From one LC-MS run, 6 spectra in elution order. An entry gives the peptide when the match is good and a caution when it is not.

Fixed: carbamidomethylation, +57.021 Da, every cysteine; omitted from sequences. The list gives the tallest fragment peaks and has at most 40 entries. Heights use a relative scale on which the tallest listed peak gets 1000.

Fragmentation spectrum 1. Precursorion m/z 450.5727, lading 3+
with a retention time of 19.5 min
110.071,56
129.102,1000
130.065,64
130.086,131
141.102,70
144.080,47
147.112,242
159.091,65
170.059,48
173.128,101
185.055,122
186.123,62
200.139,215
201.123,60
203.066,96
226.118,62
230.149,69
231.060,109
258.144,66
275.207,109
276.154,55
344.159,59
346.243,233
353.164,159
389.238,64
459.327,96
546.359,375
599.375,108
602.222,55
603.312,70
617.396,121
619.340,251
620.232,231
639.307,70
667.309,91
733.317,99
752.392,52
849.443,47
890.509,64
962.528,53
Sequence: DDTKCLASIAKK
Conf.: 0.99
Competing matches: none
Cleavages seen: 9 of 11
Explained peaks: y1 = 147.112 | y2 = 275.207 | y3 = 346.243 | y4 = 459.327 | y5 = 546.359 | y6 = 617.396 | y8 = 890.509 | b2 = 231.060 | b5 = 620.232 | b6 = 733.317 | y1-H2O = 129.102 | y1-NH3 = 130.086 | b5-H2O = 602.222 | a2 = 203.066

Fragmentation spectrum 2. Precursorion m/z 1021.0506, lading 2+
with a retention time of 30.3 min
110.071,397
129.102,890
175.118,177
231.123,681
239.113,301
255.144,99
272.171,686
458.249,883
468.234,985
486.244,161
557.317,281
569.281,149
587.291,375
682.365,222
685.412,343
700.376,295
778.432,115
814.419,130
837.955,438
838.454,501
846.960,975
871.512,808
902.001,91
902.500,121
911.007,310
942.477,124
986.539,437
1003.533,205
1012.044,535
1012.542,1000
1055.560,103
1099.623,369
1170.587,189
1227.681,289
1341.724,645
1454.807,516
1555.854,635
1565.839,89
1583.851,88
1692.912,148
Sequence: GYKHTLNQIDSVKVWPR
Conf.: 0.99
Competing matches: none
Cleavages seen: 14 of 16
Explained peaks: y1 = 175.118 | y2 = 272.171 | y3 = 458.249 | y4 = 557.317 | y5 = 685.412 | y7 = 871.512 | y8 = 986.539 | y9 = 1099.623 | y10 = 1227.681 | y11 = 1341.724 | y12 = 1454.807 | y13 = 1555.854 | y13²⁺ = 778.432 | y14 = 1692.912 | y14²⁺ = 846.960 | y15²⁺ = 911.007 | b4 = 486.244 | b5 = 587.291 | b6 = 700.376 | b7 = 814.419 | b8 = 942.477 | b9 = 1055.560 | b10 = 1170.587 | b14 = 1583.851 | y2-NH3 = 255.144 | y14-H2O²⁺ = 837.955 | y14-NH3²⁺ = 838.454 | y15-H2O²⁺ = 902.001 | y15-NH3²⁺ = 902.500 | b4-H2O = 468.234 | b5-H2O = 569.281 | b6-H2O = 682.365 | b14-H2O = 1565.839 | precursor-H2O²⁺ = 1012.044 | precursor-NH3²⁺ = 1012.542 | internal HT = 239.113 | immonium H = 110.071

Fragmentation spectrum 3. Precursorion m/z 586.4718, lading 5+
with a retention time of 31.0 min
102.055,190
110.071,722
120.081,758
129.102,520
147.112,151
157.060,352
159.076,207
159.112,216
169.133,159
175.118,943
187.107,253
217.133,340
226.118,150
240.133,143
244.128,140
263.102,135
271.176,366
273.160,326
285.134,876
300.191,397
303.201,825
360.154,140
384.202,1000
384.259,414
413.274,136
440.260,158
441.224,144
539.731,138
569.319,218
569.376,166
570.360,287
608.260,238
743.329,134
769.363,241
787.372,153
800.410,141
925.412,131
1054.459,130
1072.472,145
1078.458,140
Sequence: VPFDAATLHTSTAMAAQHGMDDDGRGQK
Conf.: 0.60
Competing matches: none
Explained peaks: y1 = 147.112 | y5²⁺ = 273.160 | y10 = 1078.458 | y10²⁺ = 539.731 | y10³⁺ = 360.154 | y11²⁺ = 608.260 | y14²⁺ = 743.329 | y1-H2O = 129.102 | a2 = 169.133 | internal AAT-H2O = 226.118 | internal AAT = 244.128 | immonium H = 110.071 | immonium F = 120.081

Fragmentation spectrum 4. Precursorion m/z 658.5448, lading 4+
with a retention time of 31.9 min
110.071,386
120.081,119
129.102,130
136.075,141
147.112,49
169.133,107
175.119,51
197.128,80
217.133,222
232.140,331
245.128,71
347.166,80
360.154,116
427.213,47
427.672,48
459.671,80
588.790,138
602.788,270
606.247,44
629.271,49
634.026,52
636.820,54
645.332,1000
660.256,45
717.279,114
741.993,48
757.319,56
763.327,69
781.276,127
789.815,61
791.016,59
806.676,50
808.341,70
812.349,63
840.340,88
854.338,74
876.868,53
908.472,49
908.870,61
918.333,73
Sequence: VPFDAATLHTSTAMAAQHGM[Oxidation]DDDGR
Conf.: 0.90
Competing matches: none
Cleavages seen: 11 of 24
Explained peaks: y1 = 175.119 | y2 = 232.140 | y3 = 347.166 | y7 = 781.276 | y8 = 918.333 | y8²⁺ = 459.671 | y12²⁺ = 660.256 | y15²⁺ = 789.815 | y16²⁺ = 840.340 | y17²⁺ = 908.870 | y17³⁺ = 606.247 | y22³⁺ = 763.327 | y23³⁺ = 812.349 | b2 = 197.128 | y7-CH4SO = 717.279 | y8-CH4SO = 854.338 | y8-CH4SO²⁺ = 427.672 | y16-CH4SO²⁺ = 808.341 | y17-CH4SO²⁺ = 876.868 | a2 = 169.133 | internal PFD = 360.154 | immonium H = 110.071 | immonium F = 120.081

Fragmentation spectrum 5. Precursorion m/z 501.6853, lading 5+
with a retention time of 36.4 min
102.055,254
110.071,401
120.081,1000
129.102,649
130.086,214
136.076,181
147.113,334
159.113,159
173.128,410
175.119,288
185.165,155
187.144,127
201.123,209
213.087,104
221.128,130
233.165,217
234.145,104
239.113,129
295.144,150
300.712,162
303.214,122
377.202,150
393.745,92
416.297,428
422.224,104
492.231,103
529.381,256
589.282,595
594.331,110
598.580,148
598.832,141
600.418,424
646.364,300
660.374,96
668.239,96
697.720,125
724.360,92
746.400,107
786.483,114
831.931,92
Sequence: ISLTHSLTRVPINDGNGEAILKR
Conf.: 0.90
Competing matches: none
Cleavages seen: 7 of 22
Explained peaks: y1 = 175.119 | y2 = 303.214 | y3 = 416.297 | y4 = 529.381 | y5 = 600.418 | y5²⁺ = 300.712 | y7 = 786.483 | y7²⁺ = 393.745 | b2 = 201.123 | a2 = 173.128 | immonium E = 102.055 | immonium H = 110.071

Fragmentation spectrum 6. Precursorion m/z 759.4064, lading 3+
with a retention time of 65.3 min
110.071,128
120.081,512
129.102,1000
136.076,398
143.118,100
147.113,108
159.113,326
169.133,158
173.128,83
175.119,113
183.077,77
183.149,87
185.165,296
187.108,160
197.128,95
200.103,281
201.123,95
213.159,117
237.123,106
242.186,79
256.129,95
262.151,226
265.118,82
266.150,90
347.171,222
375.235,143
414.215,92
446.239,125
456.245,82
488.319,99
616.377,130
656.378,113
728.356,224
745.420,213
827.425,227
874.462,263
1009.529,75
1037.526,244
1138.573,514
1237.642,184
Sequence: LVPGTSLSANVVTYEEQILSR
Conf.: 0.99
Competing matches: none
Cleavages seen: 11 of 20
Explained peaks: y1 = 175.119 | y2 = 262.151 | y3 = 375.235 | y4 = 488.319 | y5 = 616.377 | y6 = 745.420 | y7 = 874.462 | y8 = 1037.526 | y9 = 1138.573 | y10 = 1237.642 | b2 = 213.159 | a2 = 185.165 | internal PGT = 256.129 | internal PGTSL = 456.245 | immonium Y = 136.076

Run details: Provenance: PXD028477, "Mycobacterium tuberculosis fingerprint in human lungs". Organisms in this study: Homo sapiens and Mycobacterium tuberculosis H37Rv. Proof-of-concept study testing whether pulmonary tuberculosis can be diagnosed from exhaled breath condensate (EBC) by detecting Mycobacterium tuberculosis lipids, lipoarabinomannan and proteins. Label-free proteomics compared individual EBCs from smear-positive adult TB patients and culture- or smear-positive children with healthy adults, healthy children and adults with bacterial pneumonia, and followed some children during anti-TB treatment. Conditions of this sample: material: exhaled breath condensate; extract: total protein, trypsin digest. enzyme=trypsin. Which instrument? Q Exactive HF-X.